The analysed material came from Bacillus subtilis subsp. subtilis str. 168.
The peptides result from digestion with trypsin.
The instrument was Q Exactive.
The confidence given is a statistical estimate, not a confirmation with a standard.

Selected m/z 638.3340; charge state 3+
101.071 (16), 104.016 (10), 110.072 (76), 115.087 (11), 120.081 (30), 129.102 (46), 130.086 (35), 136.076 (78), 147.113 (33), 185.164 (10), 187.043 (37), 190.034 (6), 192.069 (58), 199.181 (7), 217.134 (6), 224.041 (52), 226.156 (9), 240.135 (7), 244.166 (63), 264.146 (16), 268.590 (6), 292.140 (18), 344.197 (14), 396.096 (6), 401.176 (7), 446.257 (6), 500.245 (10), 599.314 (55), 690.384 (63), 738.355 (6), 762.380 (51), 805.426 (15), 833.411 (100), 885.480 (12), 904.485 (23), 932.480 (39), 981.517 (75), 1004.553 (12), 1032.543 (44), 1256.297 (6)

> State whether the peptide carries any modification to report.
No modifications to list.

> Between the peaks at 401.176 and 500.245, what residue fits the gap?
Measured gap 99.069 versus residue mass 99.068: a match to valine (V).

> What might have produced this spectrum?
- REDVVYAVPGHPFVAEK 99%

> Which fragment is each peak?
110.072: Imm-H
120.081: Imm-F
129.102: y1-H2O+
130.086: y1-NH3+
136.076: Imm-Y
147.113: y1+
292.140: internal-PGH
344.197: internal-PFV
401.176: b3+
446.257: y4+
500.245: b4+
599.314: b5+
690.384: y6+
762.380: b6+
805.426: y15-H2O++
833.411: b7+
904.485: a8+
932.480: b8+
981.517: y9+

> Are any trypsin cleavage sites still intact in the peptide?
The enzyme failed to cut after R1, giving a count of 1.

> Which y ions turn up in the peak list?
y1, y4, y6 and y9.

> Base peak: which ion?
The ion at m/z 833.411 is b7+, corresponding to the first 7 residues (REDVVYA), charge 1+.